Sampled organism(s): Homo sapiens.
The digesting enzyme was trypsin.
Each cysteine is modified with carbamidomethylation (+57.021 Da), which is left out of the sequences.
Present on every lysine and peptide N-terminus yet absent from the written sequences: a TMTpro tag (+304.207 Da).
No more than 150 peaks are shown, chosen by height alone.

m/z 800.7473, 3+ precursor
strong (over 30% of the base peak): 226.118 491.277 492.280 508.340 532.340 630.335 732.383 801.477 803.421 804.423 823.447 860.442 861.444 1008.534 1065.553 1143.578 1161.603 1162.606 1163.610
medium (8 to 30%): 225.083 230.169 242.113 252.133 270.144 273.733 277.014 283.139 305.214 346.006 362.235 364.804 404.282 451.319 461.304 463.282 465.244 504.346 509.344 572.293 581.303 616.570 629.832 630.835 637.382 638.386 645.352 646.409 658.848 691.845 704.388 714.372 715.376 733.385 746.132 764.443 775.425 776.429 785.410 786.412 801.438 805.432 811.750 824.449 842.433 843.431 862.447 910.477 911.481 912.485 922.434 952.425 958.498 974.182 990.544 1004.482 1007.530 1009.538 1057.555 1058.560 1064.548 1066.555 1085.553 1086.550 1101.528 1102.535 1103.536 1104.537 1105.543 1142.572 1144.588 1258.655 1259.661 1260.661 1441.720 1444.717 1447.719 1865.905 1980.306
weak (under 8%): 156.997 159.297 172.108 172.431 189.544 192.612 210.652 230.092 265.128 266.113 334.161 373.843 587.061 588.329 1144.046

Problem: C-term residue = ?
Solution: Lysine, K.

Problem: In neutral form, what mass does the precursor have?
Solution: 2399.220 Da [(m/z − 1.00728) × 3].

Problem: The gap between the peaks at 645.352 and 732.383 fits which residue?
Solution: That is a gap of 87.031, so it matches serine (S) (residue mass 87.032).

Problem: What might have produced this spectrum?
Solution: GEPGSAGPQGPPGPSGEEGK
Est. probability: 99%

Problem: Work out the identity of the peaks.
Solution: y1 (451.319), y2 (508.340), y3 (637.382), y5 (823.447), y6 (910.477), y7 (1007.530), y8 (1064.548), y9 (1161.603), y9^2+ (581.303), y10 (1258.655), y10^2+ (629.832), b1 (362.235), b2 (491.277), b3 (588.329), b4 (645.352), b5 (732.383), b6 (803.421), b7 (860.442), b9 (1085.553), b10 (1142.572), b5-H2O (714.372), b6-H2O (785.410), b7-H2O (842.433), a2 (463.282), a5 (704.388), a6 (775.425), a9 (1057.555), internal PQ (226.118), internal PGS (242.113), internal GPP (252.133), internal GPQ (283.139), tag ion (305.214), b2 13C (492.280), y2 13C (509.344), b5-H2O 13C (715.376), b5 13C (733.385), b6 13C (804.423), b6 13C2 (805.432), y5 13C (824.449), b7-H2O 13C (843.431), b7 13C (861.444), b7 13C2 (862.447), y8 13C (1065.553), y8 13C2 (1066.555), b9 13C (1086.550), y10 13C (1259.661), y10 13C2 (1260.661)

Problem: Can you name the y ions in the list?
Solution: y1, y2, y3, y5, y6, y7, y8, y9 and y10.

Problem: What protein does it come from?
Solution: Collagen alpha-2(I) chain (COL1A2, P08123), residues 361 to 380.

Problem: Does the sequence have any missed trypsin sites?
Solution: None present.

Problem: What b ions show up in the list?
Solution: b1, b2, b3, b4, b5, b6, b7, b9 and b10.